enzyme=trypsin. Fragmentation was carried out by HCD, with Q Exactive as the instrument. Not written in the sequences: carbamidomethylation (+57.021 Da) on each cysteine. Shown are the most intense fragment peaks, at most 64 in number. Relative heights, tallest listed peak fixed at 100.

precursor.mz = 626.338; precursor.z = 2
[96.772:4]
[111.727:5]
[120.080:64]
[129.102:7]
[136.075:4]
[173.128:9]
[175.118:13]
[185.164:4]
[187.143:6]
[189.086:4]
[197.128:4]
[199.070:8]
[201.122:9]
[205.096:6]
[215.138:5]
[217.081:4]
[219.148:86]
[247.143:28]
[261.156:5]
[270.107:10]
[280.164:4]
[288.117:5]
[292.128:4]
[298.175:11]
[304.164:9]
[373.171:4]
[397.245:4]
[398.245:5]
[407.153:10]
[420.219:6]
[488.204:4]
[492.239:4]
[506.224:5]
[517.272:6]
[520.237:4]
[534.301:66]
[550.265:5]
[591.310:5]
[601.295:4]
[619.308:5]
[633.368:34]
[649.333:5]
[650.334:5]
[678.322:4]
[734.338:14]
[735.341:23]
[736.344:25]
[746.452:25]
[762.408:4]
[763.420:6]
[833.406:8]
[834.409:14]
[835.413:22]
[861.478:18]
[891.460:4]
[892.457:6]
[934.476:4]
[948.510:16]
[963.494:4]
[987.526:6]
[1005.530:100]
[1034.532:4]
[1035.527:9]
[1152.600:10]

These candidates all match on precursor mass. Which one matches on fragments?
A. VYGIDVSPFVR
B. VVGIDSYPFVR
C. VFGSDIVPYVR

C; VFGSDIVPYVR.

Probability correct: 99%
Ion assignments: Imm-F (120.08), Imm-Y (136.08), y(1) (175.12), internal VP (197.13), internal FG (205.10), a(2) (219.15), b(2) (247.14), internal FGS (292.13), b(3) (304.16), internal GSDI (373.17), internal FGSD (407.15), y(3)-17 (420.22), b(5) (506.22), y(4)-17 (517.27), y(4) (534.30), a(6) (591.31), b(6)-18 (601.30), b(6) (619.31), y(5) (633.37), y(6) (746.45), y(7) (861.48), y(8) (948.51), y(9)-18 (987.53), y(9) (1005.53), y(10) (1152.60)